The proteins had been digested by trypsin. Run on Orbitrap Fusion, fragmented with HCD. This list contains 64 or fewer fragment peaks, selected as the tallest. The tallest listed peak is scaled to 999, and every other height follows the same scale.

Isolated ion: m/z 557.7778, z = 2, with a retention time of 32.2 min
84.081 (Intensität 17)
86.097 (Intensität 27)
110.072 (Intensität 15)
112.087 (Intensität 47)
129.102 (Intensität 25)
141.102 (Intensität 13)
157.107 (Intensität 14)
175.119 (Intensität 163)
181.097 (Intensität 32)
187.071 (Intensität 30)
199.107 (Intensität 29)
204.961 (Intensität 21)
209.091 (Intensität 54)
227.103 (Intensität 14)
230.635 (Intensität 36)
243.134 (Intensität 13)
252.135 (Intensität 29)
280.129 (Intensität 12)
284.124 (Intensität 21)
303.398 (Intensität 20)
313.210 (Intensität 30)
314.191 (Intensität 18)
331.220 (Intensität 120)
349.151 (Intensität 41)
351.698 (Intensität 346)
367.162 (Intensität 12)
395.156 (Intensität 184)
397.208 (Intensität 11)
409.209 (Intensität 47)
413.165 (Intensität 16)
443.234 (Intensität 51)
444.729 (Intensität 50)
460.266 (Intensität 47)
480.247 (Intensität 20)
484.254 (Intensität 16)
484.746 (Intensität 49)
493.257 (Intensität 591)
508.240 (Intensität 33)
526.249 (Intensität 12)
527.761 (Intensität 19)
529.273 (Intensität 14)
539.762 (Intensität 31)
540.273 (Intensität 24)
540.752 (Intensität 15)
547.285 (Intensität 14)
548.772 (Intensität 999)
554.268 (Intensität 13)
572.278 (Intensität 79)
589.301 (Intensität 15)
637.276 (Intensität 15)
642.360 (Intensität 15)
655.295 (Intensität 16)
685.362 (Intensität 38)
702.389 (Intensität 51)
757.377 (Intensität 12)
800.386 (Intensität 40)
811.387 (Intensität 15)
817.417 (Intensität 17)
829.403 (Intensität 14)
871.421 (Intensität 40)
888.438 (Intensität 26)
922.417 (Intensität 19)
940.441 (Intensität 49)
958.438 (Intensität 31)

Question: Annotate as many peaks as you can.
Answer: L/I immonium = 86.097 | R-17 immonium = 112.087 | y(1)-18 = 157.107 | y(1) = 175.119 | internal-AD = 187.071 | a(2) = 199.107 | b(2)-18 = 209.091 | b(2) = 227.103 | internal-LE = 243.134 | b(3)-18 = 280.129 | internal-PAD = 284.124 | y(2)-18 = 313.210 | y(2)-17 = 314.191 | y(2) = 331.220 | y(5)(2+) = 351.698 | b(4)-18 = 395.156 | internal-PADL = 397.208 | y(6)(2+) = 409.209 | b(4) = 413.165 | y(3)-17 = 443.234 | y(7)(2+) = 444.729 | y(3) = 460.266 | y(8)-18(2+) = 484.254 | y(8)-17(2+) = 484.746 | y(8)(2+) = 493.257 | b(5)-18 = 508.240 | b(5) = 526.249 | parent-18(2+) = 548.772 | y(4)-17 = 572.278 | y(4) = 589.301 | b(6)-18 = 637.276 | b(6) = 655.295 | y(5)-17 = 685.362 | y(5) = 702.389 | y(6)-17 = 800.386 | y(6) = 817.417 | y(7)-17 = 871.421 | b(8)-18 = 922.417 | b(8) = 940.441

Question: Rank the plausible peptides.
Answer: {"EPADLEERR": "99%"}

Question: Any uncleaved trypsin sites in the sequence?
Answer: The sequence shows 1: after R8.